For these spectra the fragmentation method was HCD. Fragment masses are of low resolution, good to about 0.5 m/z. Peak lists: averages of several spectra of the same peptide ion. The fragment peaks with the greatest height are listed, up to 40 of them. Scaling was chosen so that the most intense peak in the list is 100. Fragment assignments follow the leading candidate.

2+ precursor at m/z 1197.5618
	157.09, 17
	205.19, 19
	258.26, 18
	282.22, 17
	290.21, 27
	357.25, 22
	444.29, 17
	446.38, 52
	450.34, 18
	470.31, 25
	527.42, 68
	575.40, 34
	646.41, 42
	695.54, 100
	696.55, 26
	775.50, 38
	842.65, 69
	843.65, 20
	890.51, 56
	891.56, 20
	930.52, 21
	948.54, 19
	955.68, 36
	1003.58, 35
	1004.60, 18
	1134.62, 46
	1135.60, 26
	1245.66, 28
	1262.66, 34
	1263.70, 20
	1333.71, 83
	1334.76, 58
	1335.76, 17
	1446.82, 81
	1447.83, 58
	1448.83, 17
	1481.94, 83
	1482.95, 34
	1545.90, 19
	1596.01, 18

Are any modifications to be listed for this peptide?
No modification to report.

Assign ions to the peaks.
m/z 205.19: a_2
m/z 258.26: y_2-H2O
m/z 290.21: b_3
m/z 444.29: b_5-H2O
m/z 446.38: y_4
m/z 575.40: y_5
m/z 646.41: y_6
m/z 775.50: y_7
m/z 890.51: y_8
m/z 891.56: y_8 iso1
m/z 930.52: b_10-H2O
m/z 948.54: b_10
m/z 1003.58: y_9
m/z 1004.60: y_9 iso1
m/z 1134.62: y_10
m/z 1135.60: y_10 iso1
m/z 1245.66: y_11-NH3
m/z 1262.66: y_11
m/z 1263.70: y_11 iso1
m/z 1333.71: y_12
m/z 1334.76: y_12 iso1
m/z 1446.82: y_13
m/z 1447.83: y_13 iso1
m/z 1545.90: y_14

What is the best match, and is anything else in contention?
TMGATGDTNVLAQMIDEAEGLEK
Confidence: 0.99

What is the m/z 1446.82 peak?
m/z 1446.82 is due to y_13, that is, the last 13 residues (LAQMIDEAEGLEK), charge 1+.

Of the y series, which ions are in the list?
y4, y5, y6, y7, y8, y9, y10, y11, y12, y13 and y14.